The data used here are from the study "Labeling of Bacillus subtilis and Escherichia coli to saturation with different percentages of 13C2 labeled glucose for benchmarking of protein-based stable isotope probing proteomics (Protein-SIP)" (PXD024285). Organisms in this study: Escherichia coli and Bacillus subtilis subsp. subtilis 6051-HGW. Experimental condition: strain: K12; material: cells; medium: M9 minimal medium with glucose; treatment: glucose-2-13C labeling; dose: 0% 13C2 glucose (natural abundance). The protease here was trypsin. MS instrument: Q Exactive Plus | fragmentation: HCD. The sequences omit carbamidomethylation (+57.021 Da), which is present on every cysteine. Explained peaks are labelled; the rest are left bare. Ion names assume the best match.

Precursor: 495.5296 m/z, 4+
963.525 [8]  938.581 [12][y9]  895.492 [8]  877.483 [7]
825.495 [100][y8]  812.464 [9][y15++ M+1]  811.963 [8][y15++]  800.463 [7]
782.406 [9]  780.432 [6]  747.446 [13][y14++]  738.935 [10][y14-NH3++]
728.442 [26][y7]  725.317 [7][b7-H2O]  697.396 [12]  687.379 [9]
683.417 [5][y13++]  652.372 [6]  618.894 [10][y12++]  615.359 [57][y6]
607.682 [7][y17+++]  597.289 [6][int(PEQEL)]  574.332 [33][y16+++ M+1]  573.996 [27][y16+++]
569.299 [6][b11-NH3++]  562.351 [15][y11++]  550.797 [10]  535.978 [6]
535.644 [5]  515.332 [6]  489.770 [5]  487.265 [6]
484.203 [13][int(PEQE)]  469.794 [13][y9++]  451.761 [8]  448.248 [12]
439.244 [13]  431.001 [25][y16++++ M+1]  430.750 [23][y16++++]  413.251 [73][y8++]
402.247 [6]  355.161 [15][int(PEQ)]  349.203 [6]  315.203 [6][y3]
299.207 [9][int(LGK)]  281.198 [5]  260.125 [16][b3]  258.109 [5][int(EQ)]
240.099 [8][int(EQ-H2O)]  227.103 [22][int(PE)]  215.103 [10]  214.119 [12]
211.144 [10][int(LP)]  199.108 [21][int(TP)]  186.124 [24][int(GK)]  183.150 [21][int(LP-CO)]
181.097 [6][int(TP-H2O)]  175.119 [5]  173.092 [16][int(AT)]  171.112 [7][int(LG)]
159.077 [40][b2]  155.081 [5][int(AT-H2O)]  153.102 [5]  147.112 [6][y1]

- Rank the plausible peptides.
  SATPEQELGKLPLGSRPAK (confidence 99%)
Probably mixed in: AEAIHYIGDLVQR (3+), giving y1 175.119, y3 402.247, y4 515.332, y6 687.379, y7 800.463, y8 963.525